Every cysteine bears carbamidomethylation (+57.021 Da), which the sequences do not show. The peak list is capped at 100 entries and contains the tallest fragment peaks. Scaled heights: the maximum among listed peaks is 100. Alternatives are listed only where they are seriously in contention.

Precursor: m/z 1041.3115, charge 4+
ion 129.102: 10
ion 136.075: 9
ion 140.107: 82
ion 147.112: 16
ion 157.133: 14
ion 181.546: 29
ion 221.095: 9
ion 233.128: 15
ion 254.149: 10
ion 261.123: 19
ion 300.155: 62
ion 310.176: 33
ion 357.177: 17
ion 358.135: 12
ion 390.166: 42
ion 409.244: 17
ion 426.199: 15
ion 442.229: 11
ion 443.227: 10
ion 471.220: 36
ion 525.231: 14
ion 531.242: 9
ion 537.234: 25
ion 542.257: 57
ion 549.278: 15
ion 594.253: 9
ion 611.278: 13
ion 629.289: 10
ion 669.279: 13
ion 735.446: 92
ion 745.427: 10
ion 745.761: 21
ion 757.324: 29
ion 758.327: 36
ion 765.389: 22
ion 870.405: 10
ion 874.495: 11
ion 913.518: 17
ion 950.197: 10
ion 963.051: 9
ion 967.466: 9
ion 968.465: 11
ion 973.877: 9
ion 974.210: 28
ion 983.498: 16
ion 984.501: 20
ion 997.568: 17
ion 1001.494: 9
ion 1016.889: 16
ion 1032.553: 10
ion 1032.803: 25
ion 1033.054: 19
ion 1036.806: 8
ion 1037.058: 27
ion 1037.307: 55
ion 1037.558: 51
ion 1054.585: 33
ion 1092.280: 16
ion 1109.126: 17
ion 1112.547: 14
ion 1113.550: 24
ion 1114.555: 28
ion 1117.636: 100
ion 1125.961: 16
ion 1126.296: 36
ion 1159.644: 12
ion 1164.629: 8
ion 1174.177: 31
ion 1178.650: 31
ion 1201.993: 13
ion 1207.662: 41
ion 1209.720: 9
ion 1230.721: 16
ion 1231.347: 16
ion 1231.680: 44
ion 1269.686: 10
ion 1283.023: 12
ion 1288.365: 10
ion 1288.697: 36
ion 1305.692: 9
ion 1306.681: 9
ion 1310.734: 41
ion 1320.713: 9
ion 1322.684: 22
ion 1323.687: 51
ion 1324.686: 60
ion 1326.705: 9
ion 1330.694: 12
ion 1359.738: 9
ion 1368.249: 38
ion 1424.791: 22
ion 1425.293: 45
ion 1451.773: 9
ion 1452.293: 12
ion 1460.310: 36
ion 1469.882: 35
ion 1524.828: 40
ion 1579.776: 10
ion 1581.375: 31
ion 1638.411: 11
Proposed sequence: K[+56.0262]DGNASGTTLLEALDCILPPTRPTDKPLRLPLQDVYK
Probability: 85%
Not ruled out: nothing close
Mods: propionylation on K1 | Molecular formula: C184H305N49O58S | Calculated mass: 4161.2144 Da | Explained intensity: 63% | Backbone bonds with an ion: 22 of 36 | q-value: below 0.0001 | Precursor neutral mass: 4161.217 Da
Peak identities:
mz,ion
129.10,y1-H2O+
136.08,immonium Y
147.11,y1+
157.13,a1+
300.16,b2+
310.18,y2+
357.18,b3+
358.14,int DGNA
409.24,y3+
442.23,int PTDK
443.23,a4+
471.22,b4+
525.23,b5-NH3+
542.26,b5+
549.28,b11-NH3++
611.28,b6-H2O+
629.29,b6+
669.28,b7-NH3+
735.45,y12++
745.43,y19+++
745.76,y19+++ 13C
950.20,y24+++
973.88,y25+++
974.21,y25+++ 13C
1001.49,b10+
1016.89,y26+++
1036.81,p-H2O++++
1037.06,p-NH3++++
1037.31,p-NH3++++ 13C
1037.56,p-NH3++++ 13C2
1054.59,y27+++
1092.28,y28+++
1109.13,y19-NH3++
1117.64,y19++
1125.96,y29+++
1126.30,y29+++ 13C
1159.64,y30+++
1174.18,y20++
1178.65,y31+++
1207.66,y32+++
1230.72,y21++
1231.35,y33+++
1231.68,y33+++ 13C
1288.37,y35+++
1288.70,y35+++ 13C
1310.73,y22++
1326.71,y36+++
1359.74,y23-NH3++
1368.25,y23++
1424.79,y24++
1425.29,y24++ 13C
1460.31,y25++
1469.88,y12+
1524.83,y26++
1581.38,y27++

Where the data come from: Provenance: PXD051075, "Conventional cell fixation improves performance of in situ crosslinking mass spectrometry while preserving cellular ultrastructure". Species in the dataset: Escherichia coli and Homo sapiens. Proteolysis was carried out with trypsin. Fragmentation was carried out by HCD, with Orbitrap Eclipse as the instrument.